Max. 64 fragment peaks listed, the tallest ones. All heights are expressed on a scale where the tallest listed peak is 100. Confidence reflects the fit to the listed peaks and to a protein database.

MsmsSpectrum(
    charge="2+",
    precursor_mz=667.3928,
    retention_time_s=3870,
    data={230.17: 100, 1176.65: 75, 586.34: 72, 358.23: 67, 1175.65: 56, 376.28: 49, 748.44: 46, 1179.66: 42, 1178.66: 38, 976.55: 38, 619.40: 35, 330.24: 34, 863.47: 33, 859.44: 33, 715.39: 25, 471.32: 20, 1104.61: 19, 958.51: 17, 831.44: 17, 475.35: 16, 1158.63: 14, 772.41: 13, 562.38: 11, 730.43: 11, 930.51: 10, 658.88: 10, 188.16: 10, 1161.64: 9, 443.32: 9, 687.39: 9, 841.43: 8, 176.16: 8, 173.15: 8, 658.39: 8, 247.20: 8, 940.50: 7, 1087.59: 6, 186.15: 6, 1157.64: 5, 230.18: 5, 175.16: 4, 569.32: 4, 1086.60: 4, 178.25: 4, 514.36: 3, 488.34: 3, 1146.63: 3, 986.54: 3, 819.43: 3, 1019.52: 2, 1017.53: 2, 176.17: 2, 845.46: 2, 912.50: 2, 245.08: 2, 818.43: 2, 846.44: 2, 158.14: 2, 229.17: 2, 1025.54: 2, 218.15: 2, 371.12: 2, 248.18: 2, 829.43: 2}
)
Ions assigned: {"376.28": "y1", "475.35": "y2", "562.38": "y3", "619.40": "y4", "748.44": "y5", "863.47": "y6", "976.55": "y7", "358.23": "b1", "471.32": "b2", "586.34": "b3", "715.39": "b4", "772.41": "b5", "859.44": "b6", "958.51": "b7", "730.43": "y5-H2O", "845.46": "y6-H2O", "846.44": "y6-NH3", "569.32": "b3-NH3", "841.43": "b6-H2O", "940.50": "b7-H2O", "330.24": "a1", "443.32": "a2", "687.39": "a4", "831.44": "a6", "930.51": "a7", "658.39": "prec-H2O 2+", "658.88": "prec-NH3 2+", "245.08": "int. DE", "230.17": "tag ion"}
Best candidate: [TMT6plex]-QLDEGSVK[TMT6plex], 99%
Monoisotopic mass: 1332.7655 Da
Matched intensity: 66%
Backbone bonds with an ion: 7 of 7
Protein: ATPase AAA-type core domain-containing protein (Dhaf_4680, B8FXS6)
Order taken from the database: none

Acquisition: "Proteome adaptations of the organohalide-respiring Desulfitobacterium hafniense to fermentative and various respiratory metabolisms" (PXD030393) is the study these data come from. Taxon: Desulfitobacterium hafniense DCB-2. Sample conditions: strain: DCB-2; material: cells; extract: OFF-Gel peptide fraction; fraction: 02. Enzyme used for proteolysis: trypsin. Peptides were fragmented with HCD and the spectra were recorded on Orbitrap Fusion Lumos.